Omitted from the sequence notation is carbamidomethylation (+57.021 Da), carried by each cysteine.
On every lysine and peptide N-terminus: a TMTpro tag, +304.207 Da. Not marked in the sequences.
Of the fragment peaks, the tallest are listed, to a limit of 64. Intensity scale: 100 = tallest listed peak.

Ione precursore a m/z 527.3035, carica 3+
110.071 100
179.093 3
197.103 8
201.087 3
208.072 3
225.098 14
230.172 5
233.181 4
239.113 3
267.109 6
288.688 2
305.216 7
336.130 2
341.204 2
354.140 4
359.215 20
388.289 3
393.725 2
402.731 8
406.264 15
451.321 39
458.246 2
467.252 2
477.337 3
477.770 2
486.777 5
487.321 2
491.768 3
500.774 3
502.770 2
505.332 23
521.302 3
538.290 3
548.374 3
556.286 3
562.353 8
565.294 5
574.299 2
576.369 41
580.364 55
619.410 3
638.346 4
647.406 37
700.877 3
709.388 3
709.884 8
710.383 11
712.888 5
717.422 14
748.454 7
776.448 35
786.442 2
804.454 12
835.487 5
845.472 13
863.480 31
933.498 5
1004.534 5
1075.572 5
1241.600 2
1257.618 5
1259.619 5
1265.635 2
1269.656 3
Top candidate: TVAAESHEK (0.99)
PTMs: only the fixed ones | Molecular formula: C56[13C]14H116N14[15N]4O22 | Calculated mass: 1578.8863 Da | Precursor error: +1.5 ppm | Matched intensity: 87% | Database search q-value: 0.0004 | From protein: Unconventional myosin-IXb (MYO9B, Q13459) | Species: Homo sapiens | Neutral mass: 1578.889 Da | Stretches of unproven order: none
Ions assigned:
110.071 100 (Imm-H)
179.093 3 (unknown)
197.103 8 (int. SH-CO)
201.087 3 (int. AE)
208.072 3 (unknown)
225.098 14 (int. SH)
230.172 5 (unknown)
233.181 4 (unknown)
239.113 3 (int. HE-CO)
267.109 6 (int. HE)
288.688 2 (unknown)
305.216 7 (intact tag)
336.130 2 (int. ESH-H2O)
341.204 2 (unknown)
354.140 4 (int. ESH)
359.215 20 (y3++)
388.289 3 (unknown)
393.725 2 (y4-H2O++)
402.731 8 (y4++)
406.264 15 (b1)
451.321 39 (y1)
458.246 2 (y5-H2O++)
467.252 2 (y5++)
477.337 3 (a2)
477.770 2 (unknown)
486.777 5 (unknown)
487.321 2 (b2-H2O)
491.768 3 (b7-H2O++)
500.774 3 (b7++)
502.770 2 (y6++)
505.332 23 (b2)
521.302 3 (precursor-H2O+++)
538.290 3 (y7++)
548.374 3 (a3)
556.286 3 (b8-H2O++)
562.353 8 (y2-H2O)
565.294 5 (b8++)
574.299 2 (unknown)
576.369 41 (b3)
580.364 55 (y2)
619.410 3 (a4)
638.346 4 (unknown)
647.406 37 (b4)
700.877 3 (unknown)
709.388 3 (unknown)
709.884 8 (unknown)
710.383 11 (unknown)
712.888 5 (unknown)
717.422 14 (y3)
748.454 7 (a5)
776.448 35 (b5)
786.442 2 (y4-H2O)
804.454 12 (y4)
835.487 5 (a6)
845.472 13 (b6-H2O)
863.480 31 (b6)
933.498 5 (y5)
1004.534 5 (y6)
1075.572 5 (y7)
1241.600 2 (unknown)
1257.618 5 (unknown)
1259.619 5 (unknown)
1265.635 2 (unknown)
1269.656 3 (unknown)

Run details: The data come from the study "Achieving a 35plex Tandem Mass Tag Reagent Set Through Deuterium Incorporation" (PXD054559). The sample was prepared from Homo sapiens. The sample: material: cells. enzyme=trypsin. Fragmentation method: HCD.